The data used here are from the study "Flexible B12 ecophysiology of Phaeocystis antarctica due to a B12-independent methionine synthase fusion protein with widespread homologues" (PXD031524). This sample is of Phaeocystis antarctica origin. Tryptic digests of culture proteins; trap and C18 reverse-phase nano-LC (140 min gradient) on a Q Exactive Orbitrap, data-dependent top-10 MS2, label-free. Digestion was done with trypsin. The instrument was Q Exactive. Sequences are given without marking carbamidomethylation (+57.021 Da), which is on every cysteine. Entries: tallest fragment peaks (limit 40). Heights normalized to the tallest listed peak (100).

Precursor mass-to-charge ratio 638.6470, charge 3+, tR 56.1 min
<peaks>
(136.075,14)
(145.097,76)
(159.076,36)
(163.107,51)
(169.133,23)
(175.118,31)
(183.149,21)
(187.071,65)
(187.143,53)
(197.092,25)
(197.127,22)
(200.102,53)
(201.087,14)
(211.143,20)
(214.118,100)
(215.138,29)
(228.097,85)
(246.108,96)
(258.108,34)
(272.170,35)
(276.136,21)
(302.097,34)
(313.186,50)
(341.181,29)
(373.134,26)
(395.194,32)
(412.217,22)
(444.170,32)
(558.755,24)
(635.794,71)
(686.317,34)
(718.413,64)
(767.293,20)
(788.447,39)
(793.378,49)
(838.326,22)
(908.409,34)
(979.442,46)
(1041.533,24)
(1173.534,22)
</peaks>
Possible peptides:
1) SGTLADADAADAHPIITM(ox)K: uncertain, 60%
Peak labels:
<peaks>
(136.075,14) "?"
(145.097,76) "?"
(159.076,36) "?"
(163.107,51) "?"
(169.133,23) "?"
(175.118,31) "?"
(183.149,21) "?"
(187.071,65) "?"
(187.143,53) "?"
(197.092,25) "?"
(197.127,22) "?"
(200.102,53) "?"
(201.087,14) "?"
(211.143,20) "?"
(214.118,100) "?"
(215.138,29) "?"
(228.097,85) "b3-H2O"
(246.108,96) "b3"
(258.108,34) "internal ADA"
(272.170,35) "?"
(276.136,21) "y2-H2O"
(302.097,34) "internal DAD"
(313.186,50) "?"
(341.181,29) "b4-H2O"
(373.134,26) "internal ADAD"
(395.194,32) "y3"
(412.217,22) "b5-H2O"
(444.170,32) "?"
(558.755,24) "?"
(635.794,71) "?"
(686.317,34) "?"
(718.413,64) "y6"
(767.293,20) "?"
(788.447,39) "?"
(793.378,49) "?"
(838.326,22) "?"
(908.409,34) "?"
(979.442,46) "?"
(1041.533,24) "y9"
(1173.534,22) "?"
</peaks>